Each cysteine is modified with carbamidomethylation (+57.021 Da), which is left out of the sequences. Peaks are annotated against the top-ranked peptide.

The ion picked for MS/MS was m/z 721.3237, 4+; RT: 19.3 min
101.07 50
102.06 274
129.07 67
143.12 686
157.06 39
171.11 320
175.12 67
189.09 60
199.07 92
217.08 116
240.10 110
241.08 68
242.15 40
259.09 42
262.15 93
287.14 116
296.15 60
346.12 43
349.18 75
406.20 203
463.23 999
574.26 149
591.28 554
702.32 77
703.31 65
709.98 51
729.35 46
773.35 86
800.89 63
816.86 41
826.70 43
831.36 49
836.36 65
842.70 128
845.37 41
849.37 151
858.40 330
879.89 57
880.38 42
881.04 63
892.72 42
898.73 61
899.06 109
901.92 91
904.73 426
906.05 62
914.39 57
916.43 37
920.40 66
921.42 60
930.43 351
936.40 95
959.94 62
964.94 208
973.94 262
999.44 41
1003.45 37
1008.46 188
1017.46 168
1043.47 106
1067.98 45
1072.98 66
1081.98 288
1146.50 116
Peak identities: 175.12: y1 +R | 262.15: y2 +S | 349.18: y3 +S | 406.20: y4 +G | 463.23: y5 +G | 591.28: y6 +Q | 296.15: y6++ | 849.37: y8 +EE | 936.40: y9 +S | 920.40: y19++ | 842.70: y25+++ | 881.04: y26+++ +D | 904.73: y27+++ +A | 171.11: b2 +AV | 242.15: b3 +A | 729.35: b7 | 1043.47: b10 +QAD | 800.89: b16++ | 858.40: b17++ +D | 901.92: b18++ +S | 930.43: b19++ +G | 973.94: b20++ +S | 1017.46: b21++ +S | 1081.98: b22++ +E | 1146.50: b23++ +E | 845.37: b26+++ +QGG | 574.26: y6-NH3 | 287.14: y6-H2O++ | 702.32: y7-H2O | 703.31: y7-NH3 | 831.36: y8-H2O | 921.42: b19-H2O++ | 964.94: b20-H2O++ | 1008.46: b21-H2O++ | 1072.98: b22-H2O++ | 143.12: a2 | 189.09: internal DT-CO | 199.07: internal DT-H2O | 217.08: internal DT | 241.08: internal EE-H2O | 259.09: internal EE | 346.12: internal SEE | 101.07: Imm-Q | 102.06: Imm-E
Rank 1: AVADTRDQADGSRASVDSGSSEEQGGSSR [firm]
Modified residues: none; Molecular formula: C109H180N40O52; Monoisotopic mass: 2881.2670 Da; Precursor mass error: -0.5 ppm; Intensity explained: 87%; From protein: Polymeric immunoglobulin receptor (PIGR, P01833); Protein positions: 610-638; Residues whose order the peaks leave open: A1-V2, T5-D7, Q8-D10, G11-V16

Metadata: In terms of species, the sample is from Homo sapiens. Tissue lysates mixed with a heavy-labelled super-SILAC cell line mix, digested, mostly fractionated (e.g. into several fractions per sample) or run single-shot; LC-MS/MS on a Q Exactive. Enzyme: trypsin. Fragmentation: HCD.